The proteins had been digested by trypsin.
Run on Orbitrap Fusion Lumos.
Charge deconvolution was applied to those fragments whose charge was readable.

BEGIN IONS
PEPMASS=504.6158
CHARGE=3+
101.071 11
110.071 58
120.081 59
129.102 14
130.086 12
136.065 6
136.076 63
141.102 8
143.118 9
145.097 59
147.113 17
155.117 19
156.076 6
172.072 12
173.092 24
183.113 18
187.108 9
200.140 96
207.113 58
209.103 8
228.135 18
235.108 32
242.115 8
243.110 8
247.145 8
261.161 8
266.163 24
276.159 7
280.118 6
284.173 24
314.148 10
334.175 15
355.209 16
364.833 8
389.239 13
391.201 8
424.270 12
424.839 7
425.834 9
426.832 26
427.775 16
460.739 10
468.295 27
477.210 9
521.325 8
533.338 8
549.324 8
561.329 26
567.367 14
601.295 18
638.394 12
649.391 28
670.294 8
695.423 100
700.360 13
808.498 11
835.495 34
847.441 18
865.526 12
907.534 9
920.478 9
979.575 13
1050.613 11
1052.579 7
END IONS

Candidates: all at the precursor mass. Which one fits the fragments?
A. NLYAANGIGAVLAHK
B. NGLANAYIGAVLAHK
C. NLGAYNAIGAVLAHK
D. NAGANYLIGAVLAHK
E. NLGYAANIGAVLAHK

A = NLYAANGIGAVLAHK. Matched ions (b and y): 14 for A, 9 for B, 9 for C, 10 for D and 9 for E.

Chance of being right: 99%
Fragment ions:
| m/z | ion |
|---|---|
| 695.423 | y7 |
| 200.140 | a2 |
| 136.076 | Y immonium |
| 207.113 | YA-28 internal |
| 110.071 | H immonium |
| 235.108 | YA internal |
| 468.295 | y4 |
| 561.329 | y12^2+ |
| 266.163 | y2-18 |
| 284.173 | y2 |
| 228.135 | b2 |
| 147.113 | y1 |
| 355.209 | y3 |
| 129.102 | y1-18 |
| 567.367 | y5 |
| 979.575 | y10 |
| 865.526 | y9 |
| 130.086 | y1-17 |
| 638.394 | y6 |
| 172.072 | NG internal |
| 808.498 | y8 |
| 1050.613 | y11 |
| 314.148 | AANG internal |
| 391.201 | b3 |
| 243.110 | ANG internal |
| 209.103 | AH internal |